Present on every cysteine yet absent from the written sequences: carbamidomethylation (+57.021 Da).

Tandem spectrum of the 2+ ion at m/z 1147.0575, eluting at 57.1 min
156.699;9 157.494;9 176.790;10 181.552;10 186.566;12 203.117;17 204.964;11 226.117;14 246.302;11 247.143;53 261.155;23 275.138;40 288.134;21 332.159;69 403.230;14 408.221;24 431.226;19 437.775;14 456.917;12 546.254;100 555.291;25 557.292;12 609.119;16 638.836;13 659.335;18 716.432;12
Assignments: {"a2": 247.143, "y2": 261.155, "b2": 275.138, "b3": 332.159, "a4": 403.230, "y3": 408.221, "b4": 431.226, "b5": 546.254, "y4": 555.291, "b6": 659.335}
ID: [Delta:H(2)C(2)]-TFGVDLIQNYSNFNVFFNK, probability 0.40; or something else, probability 0.60

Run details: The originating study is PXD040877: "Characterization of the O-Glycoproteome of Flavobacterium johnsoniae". The material is from Flavobacterium johnsoniae UW101. Conditions of this sample: strain: UW101; material: soluble fraction; extract: SDS-PAGE gel bands, trypsin digest. Digestion protease: trypsin. Spectrometer: Orbitrap Fusion Lumos.